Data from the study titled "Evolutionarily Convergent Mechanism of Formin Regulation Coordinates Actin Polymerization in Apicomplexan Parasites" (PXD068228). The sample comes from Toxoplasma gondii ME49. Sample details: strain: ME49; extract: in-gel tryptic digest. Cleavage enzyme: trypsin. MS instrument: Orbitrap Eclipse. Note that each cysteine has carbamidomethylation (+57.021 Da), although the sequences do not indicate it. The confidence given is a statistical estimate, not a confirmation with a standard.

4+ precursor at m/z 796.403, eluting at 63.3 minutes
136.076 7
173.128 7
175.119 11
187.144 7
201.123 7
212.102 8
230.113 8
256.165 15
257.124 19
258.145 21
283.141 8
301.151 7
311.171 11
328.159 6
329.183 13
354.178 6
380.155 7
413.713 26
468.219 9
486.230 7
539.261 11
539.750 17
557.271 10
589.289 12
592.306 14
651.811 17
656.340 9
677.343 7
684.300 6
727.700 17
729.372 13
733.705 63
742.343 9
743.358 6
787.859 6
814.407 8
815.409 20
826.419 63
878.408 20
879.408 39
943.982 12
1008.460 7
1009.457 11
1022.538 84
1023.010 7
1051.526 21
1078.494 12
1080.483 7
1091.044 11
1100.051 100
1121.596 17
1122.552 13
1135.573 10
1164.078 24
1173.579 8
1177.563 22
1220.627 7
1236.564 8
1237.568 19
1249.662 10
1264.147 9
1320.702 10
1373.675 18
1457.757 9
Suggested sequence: AGQASAAVSLGAPGGTGSLGDHAQVPVPHSVSGSR 99%
Modifications: none | Elemental formula: C133H216N44O47 | Monoisotopic mass: 3181.5865 Da | Intensity explained: 68% | Bonds covered: 22 of 34 | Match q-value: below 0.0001 | Protein match: LsmAD domain-containing protein (TGME49_231440, S8F652) | Location: 672-706 | Organism: Toxoplasma gondii | Observed mass: 3181.583 Da | Order taken from the database: A1-Q3, S5-A6, G15-T16, G17-L19, G20-D21, P26-V27, S30-S34
Annotated peaks: 175.119 (y1), 592.306 (y6), 729.372 (y7), 826.419 (y8), 413.713 (y8^2+), 1022.538 (y10), 1121.596 (y11), 1249.662 (y12), 1320.702 (y13), 1457.757 (y14), 815.409 (y16^2+), 943.982 (y19^2+), 1023.010 (y21^2+), 1051.526 (y22^2+), 1100.051 (y23^2+), 733.705 (y23^3+), 1135.573 (y24^2+), 1164.078 (y25^2+), 1220.627 (y26^2+), 1264.147 (y27^2+), 257.124 (b3), 328.159 (b4), 486.230 (b6), 557.271 (b7), 656.340 (b8), 743.358 (b9), 1091.044 (y23-H2O^2+), 468.219 (b6-H2O), 539.261 (b7-H2O), 173.128 (int. SL-CO), 201.123 (int. SL), 212.102 (int. PGG), 230.113 (int. ASA), 258.145 (int. AVS), 283.141 (int. GAPG), 301.151 (int. ASAA), 329.183 (int. SAAV)